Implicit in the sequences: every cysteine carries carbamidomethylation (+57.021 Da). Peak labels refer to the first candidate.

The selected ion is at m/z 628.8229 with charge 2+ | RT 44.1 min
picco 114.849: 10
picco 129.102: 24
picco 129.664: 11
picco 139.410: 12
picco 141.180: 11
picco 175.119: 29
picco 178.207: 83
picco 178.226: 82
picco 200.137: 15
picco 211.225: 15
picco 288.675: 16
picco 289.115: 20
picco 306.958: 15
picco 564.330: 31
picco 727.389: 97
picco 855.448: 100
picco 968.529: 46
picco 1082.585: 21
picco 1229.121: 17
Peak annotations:
- 175.119: y1
- 564.330: y3
- 727.389: y4
- 855.448: y5
- 968.529: y6
- 1082.585: y7
- 289.115: b3
Putative peptide: SSNLQYFK(+114.04)R (0.99)
PTMs: a diglycine remnant of ubiquitin on K8
Precursor mass error: +0.2 ppm
Matched intensity: 52%
Species: Homo sapiens
Measured neutral mass: 1255.631 Da
Residues the ladder does not order: F7-K8

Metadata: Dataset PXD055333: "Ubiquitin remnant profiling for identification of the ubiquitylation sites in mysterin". Biological source: Homo sapiens. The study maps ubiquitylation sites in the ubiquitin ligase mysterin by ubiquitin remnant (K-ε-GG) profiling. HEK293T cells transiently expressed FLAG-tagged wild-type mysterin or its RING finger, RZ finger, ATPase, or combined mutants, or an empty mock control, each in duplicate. Experimental condition: strain: HEK293T; material: cells; genotype: mysterin ATPase mutant (K2426A/K2775A) overexpression; extract: K-ε-GG ubiquitin remnant peptide enrichment. Digestion of the proteins employed trypsin. The peptide ions were fragmented by HCD; the mass spectrometer was Orbitrap Fusion Lumos.